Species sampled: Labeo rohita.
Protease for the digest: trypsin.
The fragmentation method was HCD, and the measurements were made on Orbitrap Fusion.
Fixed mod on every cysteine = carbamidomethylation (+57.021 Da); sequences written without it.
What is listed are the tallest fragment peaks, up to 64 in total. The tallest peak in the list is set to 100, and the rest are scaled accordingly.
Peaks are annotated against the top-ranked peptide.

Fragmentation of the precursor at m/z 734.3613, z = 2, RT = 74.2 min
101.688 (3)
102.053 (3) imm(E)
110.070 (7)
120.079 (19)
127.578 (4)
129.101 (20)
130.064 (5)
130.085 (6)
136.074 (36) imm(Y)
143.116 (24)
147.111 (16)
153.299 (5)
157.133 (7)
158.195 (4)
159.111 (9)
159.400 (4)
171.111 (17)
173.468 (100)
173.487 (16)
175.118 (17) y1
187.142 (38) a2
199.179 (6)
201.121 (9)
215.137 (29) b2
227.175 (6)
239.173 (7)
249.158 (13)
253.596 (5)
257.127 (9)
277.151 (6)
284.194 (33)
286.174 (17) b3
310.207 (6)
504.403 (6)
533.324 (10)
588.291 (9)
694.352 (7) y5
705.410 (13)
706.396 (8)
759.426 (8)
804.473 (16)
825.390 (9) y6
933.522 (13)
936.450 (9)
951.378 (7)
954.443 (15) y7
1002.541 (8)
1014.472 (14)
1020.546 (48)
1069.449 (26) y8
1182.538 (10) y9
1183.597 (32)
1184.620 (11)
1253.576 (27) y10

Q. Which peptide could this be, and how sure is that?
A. TLALDEMDYIQR
How sure: firm

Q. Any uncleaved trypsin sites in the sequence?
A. It has none.

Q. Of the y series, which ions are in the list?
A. y1, y5, y6, y7, y8, y9 and y10.

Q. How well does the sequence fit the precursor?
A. Referenced to the computed m/z of 734.3610, the error is +0.4 ppm.

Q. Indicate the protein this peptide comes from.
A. 28S ribosomal protein S36, mitochondrial (H4Q32_007490, A0ABQ8MG05), residues 99 to 110; it is shared, with other genes numbering 1.